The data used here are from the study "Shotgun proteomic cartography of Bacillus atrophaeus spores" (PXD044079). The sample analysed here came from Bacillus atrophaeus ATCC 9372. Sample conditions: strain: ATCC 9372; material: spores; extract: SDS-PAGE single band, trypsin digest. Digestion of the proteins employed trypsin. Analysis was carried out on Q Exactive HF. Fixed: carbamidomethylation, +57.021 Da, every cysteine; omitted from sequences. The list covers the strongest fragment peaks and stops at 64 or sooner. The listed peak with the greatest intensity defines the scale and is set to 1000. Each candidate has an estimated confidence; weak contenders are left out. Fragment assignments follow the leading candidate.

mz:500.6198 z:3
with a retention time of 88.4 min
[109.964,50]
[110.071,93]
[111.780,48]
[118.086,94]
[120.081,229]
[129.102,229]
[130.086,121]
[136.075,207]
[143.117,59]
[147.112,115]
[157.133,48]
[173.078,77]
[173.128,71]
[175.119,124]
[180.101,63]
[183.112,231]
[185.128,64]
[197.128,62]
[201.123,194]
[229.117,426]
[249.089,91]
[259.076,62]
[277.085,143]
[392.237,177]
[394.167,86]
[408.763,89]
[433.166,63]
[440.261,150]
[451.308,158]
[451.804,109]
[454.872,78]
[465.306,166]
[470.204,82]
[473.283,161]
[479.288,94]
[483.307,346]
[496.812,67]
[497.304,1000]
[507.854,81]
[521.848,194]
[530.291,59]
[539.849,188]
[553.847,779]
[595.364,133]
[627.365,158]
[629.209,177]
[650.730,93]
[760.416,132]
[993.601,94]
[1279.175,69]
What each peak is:
* 118.086 = y1
* 229.117 = y2-H2O
* 392.237 = b6 2+
* 394.167 = y3
* 479.288 = precursor-CH4SO 3+
* 497.304 = b8 2+
* 553.847 = b9 2+
* 627.365 = b10 2+
* 993.601 = b8
Best match: RRPM(ox)ILPIIM(ox)EV
Confidence in the match: probable, 90%
Mods: oxidation on M4 and oxidation on M10
Formula: C66H118N18O17S2
Calculated mass: 1498.8364 Da
Precursor mass error: +0.8 ppm
Backbone bonds with an ion: 5 of 11
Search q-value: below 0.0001
From protein: Ribonuclease J (rnj, A0ABM5LVU7)
Species: Bacillus atrophaeus
Residues the ladder does not order: R1-L6, P7-I8